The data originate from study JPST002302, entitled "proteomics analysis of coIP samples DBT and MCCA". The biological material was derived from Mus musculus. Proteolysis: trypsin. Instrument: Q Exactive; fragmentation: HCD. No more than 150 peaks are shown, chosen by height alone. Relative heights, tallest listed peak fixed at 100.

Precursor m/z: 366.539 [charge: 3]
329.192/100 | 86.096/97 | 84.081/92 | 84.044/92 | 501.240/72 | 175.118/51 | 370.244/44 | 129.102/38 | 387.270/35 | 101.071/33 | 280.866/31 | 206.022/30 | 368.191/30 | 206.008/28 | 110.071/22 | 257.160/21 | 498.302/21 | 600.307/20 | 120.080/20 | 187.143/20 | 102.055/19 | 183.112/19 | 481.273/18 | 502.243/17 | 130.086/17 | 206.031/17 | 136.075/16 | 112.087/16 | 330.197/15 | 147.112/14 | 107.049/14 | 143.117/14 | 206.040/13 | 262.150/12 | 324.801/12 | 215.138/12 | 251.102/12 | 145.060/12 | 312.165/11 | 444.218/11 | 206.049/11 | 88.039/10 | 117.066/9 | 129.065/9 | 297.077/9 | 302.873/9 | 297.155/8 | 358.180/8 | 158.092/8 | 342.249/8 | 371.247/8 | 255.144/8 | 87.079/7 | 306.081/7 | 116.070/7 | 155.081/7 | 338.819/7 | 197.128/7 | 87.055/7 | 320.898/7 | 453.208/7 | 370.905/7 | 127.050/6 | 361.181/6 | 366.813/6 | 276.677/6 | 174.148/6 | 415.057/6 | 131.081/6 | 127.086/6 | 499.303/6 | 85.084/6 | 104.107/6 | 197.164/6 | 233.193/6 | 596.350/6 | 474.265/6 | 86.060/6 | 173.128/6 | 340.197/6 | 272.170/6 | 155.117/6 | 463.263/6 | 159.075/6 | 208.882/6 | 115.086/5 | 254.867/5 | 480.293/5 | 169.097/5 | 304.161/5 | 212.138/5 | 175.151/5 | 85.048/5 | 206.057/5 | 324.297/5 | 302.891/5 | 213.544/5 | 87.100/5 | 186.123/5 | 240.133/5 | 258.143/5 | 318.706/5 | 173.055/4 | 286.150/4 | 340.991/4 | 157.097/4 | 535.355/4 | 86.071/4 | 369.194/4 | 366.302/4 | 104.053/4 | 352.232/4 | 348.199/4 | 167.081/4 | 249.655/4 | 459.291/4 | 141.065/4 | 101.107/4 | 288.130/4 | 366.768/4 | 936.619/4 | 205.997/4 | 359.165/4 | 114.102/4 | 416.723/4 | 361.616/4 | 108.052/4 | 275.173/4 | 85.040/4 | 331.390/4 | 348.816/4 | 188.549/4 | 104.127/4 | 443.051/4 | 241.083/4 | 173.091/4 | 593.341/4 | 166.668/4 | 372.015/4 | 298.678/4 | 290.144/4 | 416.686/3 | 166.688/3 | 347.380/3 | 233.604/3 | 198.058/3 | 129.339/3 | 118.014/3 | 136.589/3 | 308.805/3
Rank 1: KGALQVGDGPR (very strong, 99%)
Molecular formula: C46H80N16O15 | Calculated mass: 1096.5989 Da | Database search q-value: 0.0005 | Source protein: Agrin (Agrn, A2ASQ1) | Protein positions: 1617-1627 | Protein's organism: Mus musculus | Order not fixed by the main ion series: K1-G2
Annotated peaks: 84.044 immonium Q-NH3, 84.081 immonium K-NH3, 85.048 immonium Q-NH3 isotope, 85.084 immonium K-NH3 isotope, 86.096 immonium L/I, 87.100 immonium L/I isotope, 88.039 immonium D, 101.071 immonium Q, 101.107 a(1), 112.087 immonium R-NH3, 120.080 b(3)-H2O²⁺, 136.589 y(2)²⁺, 158.092 y(1)-NH3, 169.097 b(2)-NH3, 175.118 y(1), 186.123 b(2), 240.133 b(3)-NH3, 249.655 b(5)²⁺, 255.144 y(2)-NH3, 257.160 b(3), 272.170 y(2), 312.165 y(3)-NH3, 329.192 y(3), 330.197 y(3) isotope, 342.249 a(4), 352.232 b(4)-H2O, 370.244 b(4), 371.247 b(4) isotope, 444.218 y(4), 480.293 b(5)-H2O, 481.273 b(5)-NH3, 498.302 b(5), 499.303 b(5) isotope, 501.240 y(5), 502.243 y(5) isotope, 600.307 y(6)